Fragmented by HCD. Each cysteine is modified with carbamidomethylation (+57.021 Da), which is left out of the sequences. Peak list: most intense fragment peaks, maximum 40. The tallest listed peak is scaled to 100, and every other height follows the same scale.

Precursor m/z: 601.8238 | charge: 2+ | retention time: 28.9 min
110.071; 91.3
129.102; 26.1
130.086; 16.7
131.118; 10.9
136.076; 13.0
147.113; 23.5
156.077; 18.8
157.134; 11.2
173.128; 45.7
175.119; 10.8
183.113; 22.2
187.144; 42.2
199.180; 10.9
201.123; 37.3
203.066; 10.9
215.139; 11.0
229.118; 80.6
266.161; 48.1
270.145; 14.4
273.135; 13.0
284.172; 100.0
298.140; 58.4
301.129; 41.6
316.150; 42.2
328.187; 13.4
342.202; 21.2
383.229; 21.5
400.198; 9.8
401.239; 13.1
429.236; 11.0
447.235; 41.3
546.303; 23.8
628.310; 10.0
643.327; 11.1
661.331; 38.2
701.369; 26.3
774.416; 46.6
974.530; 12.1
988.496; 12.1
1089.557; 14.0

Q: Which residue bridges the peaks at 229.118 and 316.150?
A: With a residue mass of 87.032, serine (S) matches the gap of 87.032.

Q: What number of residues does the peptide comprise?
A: 10 residues in total.

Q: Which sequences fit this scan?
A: LN(deam)SIIDVYHK
Posterior probability: 99%

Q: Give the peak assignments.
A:
y2: 284.172
Imm-H: 110.071
b2: 229.118
b3-H2O: 298.140
y2-H2O: 266.161
y6: 774.416
b3: 316.150
YH internal: 301.129
y3: 447.235
y5: 661.331
a2: 201.123
y1-H2O: 129.102
y4: 546.303
y1: 147.113
IID internal: 342.202
y1-NH3: 130.086
y9: 1089.557
IDV internal: 328.187
a4: 401.239
Imm-Y: 136.076
YH-CO internal: 273.135
y8: 974.530
b4: 429.236
N(deam)S internal: 203.066
VYH internal: 400.198

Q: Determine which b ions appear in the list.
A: b2, b3 and b4.

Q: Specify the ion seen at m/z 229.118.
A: The signal at m/z 229.118 is annotated b2: the first 2 residues (LN), charge 1+.

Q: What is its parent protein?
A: Protein S100-A8 (S100A8, P05109), residues 9 to 18.